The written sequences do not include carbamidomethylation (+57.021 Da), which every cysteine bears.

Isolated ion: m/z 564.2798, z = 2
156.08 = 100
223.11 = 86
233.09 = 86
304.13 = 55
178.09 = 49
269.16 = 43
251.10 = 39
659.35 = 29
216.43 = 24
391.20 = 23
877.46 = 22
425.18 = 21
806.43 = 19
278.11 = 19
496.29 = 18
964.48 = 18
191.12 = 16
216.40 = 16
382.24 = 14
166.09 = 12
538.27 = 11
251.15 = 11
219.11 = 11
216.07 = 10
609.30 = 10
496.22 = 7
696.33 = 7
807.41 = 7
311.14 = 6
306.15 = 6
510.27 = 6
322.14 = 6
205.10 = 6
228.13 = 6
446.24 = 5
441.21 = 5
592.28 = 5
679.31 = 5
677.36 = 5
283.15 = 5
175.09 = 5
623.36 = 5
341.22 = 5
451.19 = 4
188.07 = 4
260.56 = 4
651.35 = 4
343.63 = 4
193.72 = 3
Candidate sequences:
#1 YSAFYNLLH (0.99)
Modified residues: none; Monoisotopic mass: 1126.5447 Da; Mass error: +0.3 ppm; Bonds covered: 8 of 8; Measured neutral mass: 1126.545 Da
Identified fragments: 156.08 [y1] | 191.12 [int AF-CO] | 219.11 [int AF] | 223.11 [a2] | 228.13 [int NL] | 233.09 [b2-H2O] | 251.10 [b2] | 251.15 [y2-H2O] | 269.16 [y2] | 278.11 [int YN] | 283.15 [int FY-CO] | 304.13 [b3-H2O] | 306.15 [int SAF] | 311.14 [int FY] | 322.14 [b3] | 341.22 [int NLL] | 382.24 [y3] | 391.20 [int YNL] | 425.18 [int FYN] | 451.19 [b4-H2O] | 496.22 [int AFYN] | 496.29 [y4] | 538.27 [int FYNL] | 659.35 [y5] | 806.43 [y6] | 877.46 [y7] | 964.48 [y8]

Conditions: Species of origin: Bos taurus. Recorded for this sample: material: anterior pituitary; time: 21 weeks of age. Enzyme used for proteolysis: trypsin. The instrument was Q Exactive HF, and the fragmentation method was HCD.